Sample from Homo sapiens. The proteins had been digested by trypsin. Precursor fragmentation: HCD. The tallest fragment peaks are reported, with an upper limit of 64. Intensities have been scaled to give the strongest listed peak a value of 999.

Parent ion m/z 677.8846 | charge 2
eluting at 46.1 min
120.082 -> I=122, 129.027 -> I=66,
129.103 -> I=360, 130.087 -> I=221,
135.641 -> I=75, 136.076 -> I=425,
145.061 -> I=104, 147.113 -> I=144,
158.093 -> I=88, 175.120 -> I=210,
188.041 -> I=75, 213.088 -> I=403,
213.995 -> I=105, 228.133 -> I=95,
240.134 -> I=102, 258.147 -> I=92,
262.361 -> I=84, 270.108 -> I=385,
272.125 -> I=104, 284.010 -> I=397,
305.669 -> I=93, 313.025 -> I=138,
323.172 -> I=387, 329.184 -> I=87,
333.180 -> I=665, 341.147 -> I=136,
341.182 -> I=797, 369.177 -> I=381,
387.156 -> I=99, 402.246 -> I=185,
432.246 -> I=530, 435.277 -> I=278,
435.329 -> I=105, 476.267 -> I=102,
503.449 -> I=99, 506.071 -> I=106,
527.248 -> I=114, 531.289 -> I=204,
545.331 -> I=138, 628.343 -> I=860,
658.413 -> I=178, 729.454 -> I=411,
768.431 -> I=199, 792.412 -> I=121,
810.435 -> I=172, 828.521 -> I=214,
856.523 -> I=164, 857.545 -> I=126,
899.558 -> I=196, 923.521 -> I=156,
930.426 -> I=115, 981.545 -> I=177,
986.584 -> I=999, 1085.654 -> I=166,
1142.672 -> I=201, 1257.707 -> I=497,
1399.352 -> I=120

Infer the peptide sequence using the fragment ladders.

The precursor at m/z 677.8846 with charge 2+ has a neutral mass of 1353.755 Da.

y fragments, read from the C-terminus, starting with one water and one proton (19.018):
y1 147.113: +128.095 = K
y 333.180: +186.067 = a gap that may be W, or A + D, or E + G (this step gives no order)
y 432.246: +99.066 = V
y 545.331: +113.085 = L/I
y 658.413: +113.082 = L/I
y 729.454: +71.041 = A
y 828.521: +99.067 = V
y 899.558: +71.037 = A
y 986.584: +87.026 = S
y 1085.654: +99.070 = V
y 1142.672: +57.018 = G
y 1257.707: +115.035 = perhaps D
Intact peptide (MH+) less the final y ion: 97.05 = P

b series, read from the N-terminus, beginning at a proton (1.007):
b2 213.088: +212.081 = a gap that may be D + P (this step gives no order)
b3 270.108: +57.020 = G
b4 369.177: +99.069 = V
b6 527.248: +158.071 = a gap that may be A + S, or G + T (this step gives no order)
b 810.435: +283.187 = a gap of unknown composition
b 923.521: +113.086 = L/I

Combined: P[115.035]GVSAVALLV[186.067]K. These steps give only the mass of each gap. Any L could be I.

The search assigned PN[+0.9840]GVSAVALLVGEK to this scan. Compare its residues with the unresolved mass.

115.035: N[+0.9840], 115.027 by calculation
186.067: GE, 186.064 by calculation
The peptide's calculated mass is 1353.750 Da.

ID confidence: 99%
Peak annotations: 129.103 y1-H2O, 130.087 y1-NH3, 147.113 y1, 213.088 b2, 258.147 y2-H2O, 270.108 b3, 272.125 internal N[+0.9840]GV, 329.184 internal SAVA, 333.180 y3, 341.182 a4, 369.177 b4, 432.246 y4, 527.248 b6, 545.331 y5, 658.413 y6, 729.454 y7, 810.435 b9, 828.521 y8, 899.558 y9, 923.521 b10, 986.584 y10, 1085.654 y11, 1142.672 y12, 1257.707 y13